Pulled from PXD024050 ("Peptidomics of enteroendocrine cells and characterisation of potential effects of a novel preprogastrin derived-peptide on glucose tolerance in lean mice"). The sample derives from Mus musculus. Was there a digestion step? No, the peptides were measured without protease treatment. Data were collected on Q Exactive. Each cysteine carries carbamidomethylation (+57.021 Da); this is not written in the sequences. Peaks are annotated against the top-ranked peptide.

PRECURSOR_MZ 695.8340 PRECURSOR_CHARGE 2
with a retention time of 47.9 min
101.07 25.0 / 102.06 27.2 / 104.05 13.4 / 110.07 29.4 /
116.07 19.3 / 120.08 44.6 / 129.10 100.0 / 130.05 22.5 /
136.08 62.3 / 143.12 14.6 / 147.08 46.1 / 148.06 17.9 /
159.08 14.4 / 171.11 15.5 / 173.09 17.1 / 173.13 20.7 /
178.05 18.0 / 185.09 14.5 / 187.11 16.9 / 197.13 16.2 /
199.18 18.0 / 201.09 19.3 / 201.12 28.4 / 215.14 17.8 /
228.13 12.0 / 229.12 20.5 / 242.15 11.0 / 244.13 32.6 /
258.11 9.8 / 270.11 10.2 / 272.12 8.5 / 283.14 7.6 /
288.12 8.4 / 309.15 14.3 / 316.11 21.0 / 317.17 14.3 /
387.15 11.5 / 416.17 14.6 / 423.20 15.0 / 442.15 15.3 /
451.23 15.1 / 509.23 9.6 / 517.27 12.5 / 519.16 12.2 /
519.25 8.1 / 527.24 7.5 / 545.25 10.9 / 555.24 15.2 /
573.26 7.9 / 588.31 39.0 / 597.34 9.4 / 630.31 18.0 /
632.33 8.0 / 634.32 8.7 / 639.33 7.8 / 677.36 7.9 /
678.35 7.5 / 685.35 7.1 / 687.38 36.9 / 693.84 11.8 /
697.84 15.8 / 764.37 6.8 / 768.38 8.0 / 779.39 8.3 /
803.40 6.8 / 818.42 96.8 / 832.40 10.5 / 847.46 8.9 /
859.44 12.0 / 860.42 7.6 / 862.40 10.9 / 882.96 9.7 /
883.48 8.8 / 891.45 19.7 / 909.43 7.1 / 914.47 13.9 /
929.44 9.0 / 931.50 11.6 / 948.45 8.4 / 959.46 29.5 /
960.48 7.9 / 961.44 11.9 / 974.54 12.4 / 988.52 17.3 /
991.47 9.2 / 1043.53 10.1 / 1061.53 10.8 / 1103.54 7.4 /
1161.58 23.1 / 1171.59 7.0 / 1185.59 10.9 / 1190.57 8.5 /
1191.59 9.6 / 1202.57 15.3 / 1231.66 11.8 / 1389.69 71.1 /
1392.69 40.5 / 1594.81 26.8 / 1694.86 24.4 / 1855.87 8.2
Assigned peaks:
y5	517.27
y6	588.31
y7	687.38
y8	818.42
y9	931.50
y10	988.52
y11	1103.54
y12	1190.57
b2	201.09
b3	288.12
b6	573.26
b12	1202.57
y2-H2O	171.11
y9-NH3	914.47
b3-H2O	270.11
b5-H2O	442.15
b6-H2O	555.24
a1	102.06
a2	173.09
Imm-M	104.05
First choice: EASDGIMVARGDLG (confidence 0.98)
Calculated mass: 1389.6558 Da
Bond coverage: 9 of 13
From protein: Pyruvate kinase PKM (Pkm, P52480)
Species: Mus musculus
Order not fixed by the main ion series: E1-A2, R10-D12, L13-G14